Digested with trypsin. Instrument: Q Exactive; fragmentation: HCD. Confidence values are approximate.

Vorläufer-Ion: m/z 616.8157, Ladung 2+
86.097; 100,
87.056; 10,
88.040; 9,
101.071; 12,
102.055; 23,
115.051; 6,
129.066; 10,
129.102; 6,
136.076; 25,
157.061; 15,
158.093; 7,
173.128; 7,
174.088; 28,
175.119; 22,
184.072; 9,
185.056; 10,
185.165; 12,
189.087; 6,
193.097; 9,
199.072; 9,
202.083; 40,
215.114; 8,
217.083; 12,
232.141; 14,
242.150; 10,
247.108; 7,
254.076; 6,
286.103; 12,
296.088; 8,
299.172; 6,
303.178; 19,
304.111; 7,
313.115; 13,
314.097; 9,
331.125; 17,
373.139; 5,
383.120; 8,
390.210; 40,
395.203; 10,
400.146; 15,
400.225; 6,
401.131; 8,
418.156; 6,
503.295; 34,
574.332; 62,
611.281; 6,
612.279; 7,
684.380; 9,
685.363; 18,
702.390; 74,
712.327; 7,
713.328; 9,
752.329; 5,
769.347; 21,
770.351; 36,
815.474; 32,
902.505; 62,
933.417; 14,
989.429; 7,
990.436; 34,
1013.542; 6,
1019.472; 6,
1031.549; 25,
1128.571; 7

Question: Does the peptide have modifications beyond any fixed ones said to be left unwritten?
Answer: No modification to report.

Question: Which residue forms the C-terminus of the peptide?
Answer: Residue: arginine (R).

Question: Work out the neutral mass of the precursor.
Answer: Taking the proton mass 1.00728 off the m/z and then multiplying by 2 gives 1231.617 Da.

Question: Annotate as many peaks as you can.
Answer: 175.119 -> y1; 232.141 -> y2; 303.178 -> y3; 390.210 -> y4; 503.295 -> y5; 574.332 -> y6; 702.390 -> y7; 815.474 -> y8; 902.505 -> y9; 1031.549 -> y10; 202.083 -> b2; 331.125 -> b3; 418.156 -> b4; 158.093 -> y1-NH3; 215.114 -> y2-NH3; 684.380 -> y7-H2O; 685.363 -> y7-NH3; 1013.542 -> y10-H2O; 184.072 -> b2-H2O; 185.056 -> b2-NH3; 313.115 -> b3-H2O; 314.097 -> b3-NH3; 400.146 -> b4-H2O; 401.131 -> b4-NH3; 712.327 -> b7-H2O; 87.056 -> a1; 174.088 -> a2; 129.066 -> int. AG; 189.087 -> int. SE-CO; 199.072 -> int. SE-H2O; 217.083 -> int. SE; 242.150 -> int. LQ; 86.097 -> immonium L/I; 101.071 -> immonium Q; 102.055 -> immonium E

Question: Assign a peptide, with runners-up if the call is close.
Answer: NSESLQALSAGR
Reliability: 99%

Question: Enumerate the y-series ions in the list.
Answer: y1, y2, y3, y4, y5, y6, y7, y8, y9 and y10.